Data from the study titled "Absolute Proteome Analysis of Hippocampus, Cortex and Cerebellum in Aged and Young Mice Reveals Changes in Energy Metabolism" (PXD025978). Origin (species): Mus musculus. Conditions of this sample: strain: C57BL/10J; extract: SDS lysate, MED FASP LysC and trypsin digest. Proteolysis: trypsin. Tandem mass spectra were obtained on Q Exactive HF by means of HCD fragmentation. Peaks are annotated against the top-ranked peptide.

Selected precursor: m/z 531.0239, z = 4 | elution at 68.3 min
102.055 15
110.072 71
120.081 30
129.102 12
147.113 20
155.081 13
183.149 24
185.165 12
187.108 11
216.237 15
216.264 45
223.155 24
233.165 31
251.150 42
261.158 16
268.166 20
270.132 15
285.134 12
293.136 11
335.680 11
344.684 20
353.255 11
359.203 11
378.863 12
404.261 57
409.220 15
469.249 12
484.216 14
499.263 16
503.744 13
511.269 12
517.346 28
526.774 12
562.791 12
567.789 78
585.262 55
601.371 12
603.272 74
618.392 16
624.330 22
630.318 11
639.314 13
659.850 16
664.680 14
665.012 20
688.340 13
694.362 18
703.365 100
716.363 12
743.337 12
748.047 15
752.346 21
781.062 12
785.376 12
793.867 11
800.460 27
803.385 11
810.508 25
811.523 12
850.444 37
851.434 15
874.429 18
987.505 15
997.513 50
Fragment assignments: [(147.113, "y1"), (404.261, "y3"), (517.346, "y4"), (618.392, "y5"), (850.444, "y7"), (997.513, "y8"), (499.263, "y8++"), (567.789, "y9++"), (378.863, "y9+++"), (624.330, "y10++"), (659.850, "y11++"), (703.365, "y12++"), (469.249, "y12+++"), (664.680, "y17+++"), (603.272, "b5"), (716.363, "b6"), (803.385, "b7"), (874.429, "b8"), (987.505, "b9"), (562.791, "b10++"), (752.346, "b13++"), (129.102, "y1-H2O"), (601.371, "y5-NH3"), (694.362, "y12-H2O++"), (484.216, "b4-H2O"), (585.262, "b5-H2O"), (293.136, "b5-H2O++"), (785.376, "b7-H2O"), (743.337, "b13-H2O++"), (793.867, "b14-H2O++"), (102.055, "a1"), (526.774, "prec-NH3++++"), (223.155, "LH-CO internal"), (251.150, "LH internal"), (285.134, "HF internal"), (409.220, "SALH internal"), (110.072, "H immonium"), (120.081, "F immonium"), (665.012, "y17+++ isotope")]
Plausible peptides:
1. ESRETISALHFCETLTRK: almost certain, 99%
Precursor error: -0.9 ppm
Explained intensity: 71%